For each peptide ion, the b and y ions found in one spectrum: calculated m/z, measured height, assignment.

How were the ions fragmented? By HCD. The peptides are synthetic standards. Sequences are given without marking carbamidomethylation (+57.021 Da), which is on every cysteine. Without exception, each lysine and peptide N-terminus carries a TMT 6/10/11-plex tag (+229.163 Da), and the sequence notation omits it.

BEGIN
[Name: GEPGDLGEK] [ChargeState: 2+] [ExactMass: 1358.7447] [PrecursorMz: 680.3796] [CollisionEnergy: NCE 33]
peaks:
287.1917 | 0.10 (b(1))
376.2757 | 0.29 (y(1))
416.2343 | 1.00 (b(2))
472.7661 | 0.06 (y(7)²⁺)
505.3183 | 0.05 (y(2))
513.2870 | 0.03 (b(3))
562.3398 | 0.16 (y(3))
570.3085 | 0.03 (b(4))
675.4238 | 0.76 (y(4))
685.3354 | 0.89 (b(5))
790.4508 | 0.03 (y(5))
798.4195 | 0.07 (b(6))
847.4723 | 0.05 (y(6))
855.4410 | 0.05 (b(7))
944.5250 | 0.70 (y(7))
984.4836 | 0.12 (b(8))
1073.5676 | 0.03 (y(8))
END

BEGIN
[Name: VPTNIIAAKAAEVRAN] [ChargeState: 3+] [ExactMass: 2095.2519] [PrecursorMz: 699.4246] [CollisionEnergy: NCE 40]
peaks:
133.0608 | 0.02 (y(1))
329.2386 | 1.00 (b(1))
360.1990 | 0.04 (y(3))
426.2914 | 0.01 (b(2))
459.2674 | 0.37 (y(4))
527.3391 | 0.04 (b(3))
544.3247 | 0.03 (y(8)²⁺)
579.8433 | 0.07 (y(9)²⁺)
588.3100 | 0.04 (y(5))
615.3618 | 0.12 (y(10)²⁺)
641.3820 | 0.35 (b(4))
659.3471 | 0.06 (y(6))
671.9039 | 0.08 (y(11)²⁺)
683.9448 | 0.06 (b(9)²⁺)
719.4633 | 0.03 (b(10)²⁺)
728.4459 | 0.04 (y(12)²⁺)
730.3842 | 0.11 (y(7))
754.4661 | 0.19 (b(5))
754.9819 | 0.03 (b(11)²⁺)
785.4673 | 0.06 (y(13)²⁺)
819.5032 | 0.08 (b(12)²⁺)
835.9912 | 0.07 (y(14)²⁺)
867.5501 | 0.04 (b(6))
884.5176 | 0.50 (y(15)²⁺)
938.5872 | 0.03 (b(7))
1009.6243 | 0.03 (b(8))
1087.6421 | 0.05 (y(8))
1158.6792 | 0.07 (y(9))
1229.7163 | 0.12 (y(10))
1342.8004 | 0.08 (y(11))
1455.8845 | 0.01 (y(12))
END

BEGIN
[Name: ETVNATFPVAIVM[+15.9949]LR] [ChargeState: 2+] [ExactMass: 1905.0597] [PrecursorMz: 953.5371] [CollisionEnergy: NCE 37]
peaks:
175.1190 | 0.60 (y(1))
288.2030 | 0.20 (y(2))
359.2128 | 0.96 (b(1))
435.2384 | 0.02 (y(3))
460.2605 | 1.00 (b(2))
534.3068 | 0.03 (y(4))
559.3289 | 0.58 (b(3))
673.3718 | 0.76 (b(4))
674.3763 | 0.12 (y(12)²⁺)
718.4280 | 0.03 (y(6))
744.4089 | 0.58 (b(5))
845.4566 | 0.74 (b(6))
914.5492 | 0.15 (y(8))
992.5250 | 1.00 (b(7))
1061.6176 | 0.05 (y(9))
1089.5778 | 0.04 (b(8))
1162.6653 | 0.05 (y(10))
1188.6462 | 0.15 (b(9))
1233.7024 | 0.03 (y(11))
1259.6833 | 0.25 (b(10))
1347.7454 | 0.06 (y(12))
1372.7673 | 0.11 (b(11))
1446.8137 | 0.02 (y(13))
1471.8358 | 0.05 (b(12))
1547.8615 | 0.03 (y(14))
END

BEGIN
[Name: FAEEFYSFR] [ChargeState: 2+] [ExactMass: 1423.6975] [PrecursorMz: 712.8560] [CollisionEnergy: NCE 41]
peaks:
175.1190 | 0.65 (y(1))
322.1874 | 0.14 (y(2))
377.2386 | 0.32 (b(1))
409.2194 | 0.11 (y(3))
448.2757 | 0.24 (b(2))
572.2827 | 0.09 (y(4))
577.3184 | 0.48 (b(3))
706.3609 | 1.00 (b(4))
719.3511 | 0.31 (y(5))
848.3937 | 0.22 (y(6))
853.4293 | 0.53 (b(5))
977.4363 | 0.08 (y(7))
1016.4927 | 0.11 (b(6))
1048.4734 | 0.21 (y(8))
1103.5247 | 0.06 (b(7))
END

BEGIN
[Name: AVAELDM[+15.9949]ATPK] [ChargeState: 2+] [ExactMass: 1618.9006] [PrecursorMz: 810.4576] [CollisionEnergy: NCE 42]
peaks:
301.2073 | 1.00 (b(1))
376.2757 | 0.26 (y(1))
400.2757 | 0.55 (b(2))
471.3128 | 0.33 (b(3))
473.3285 | 0.99 (y(2))
574.3762 | 0.08 (y(3))
600.3555 | 0.36 (b(4))
645.4133 | 0.05 (y(4))
713.4395 | 0.08 (b(5))
828.4664 | 0.24 (b(6))
END

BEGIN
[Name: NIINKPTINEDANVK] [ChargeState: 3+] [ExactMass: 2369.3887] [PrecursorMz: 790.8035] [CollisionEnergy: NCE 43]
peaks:
344.2131 | 1.00 (b(1))
376.2757 | 0.57 (y(1))
457.2972 | 0.61 (b(2))
475.3441 | 0.20 (y(2))
521.3447 | 0.22 (b(5)²⁺)
570.3813 | 0.35 (b(3))
589.3871 | 0.23 (y(3))
620.3949 | 0.11 (b(7)²⁺)
660.4242 | 0.32 (y(4))
676.9370 | 0.03 (b(8)²⁺)
684.4242 | 0.27 (b(4))
733.9584 | 0.05 (b(9)²⁺)
775.4511 | 0.11 (y(5))
843.9932 | 0.03 (y(11)²⁺)
855.9932 | 0.13 (b(11)²⁺)
891.5117 | 0.03 (b(12)²⁺)
904.4937 | 0.08 (y(6))
1018.5367 | 0.08 (y(7))
1041.6821 | 0.06 (b(5))
1329.7212 | 0.12 (y(10))
END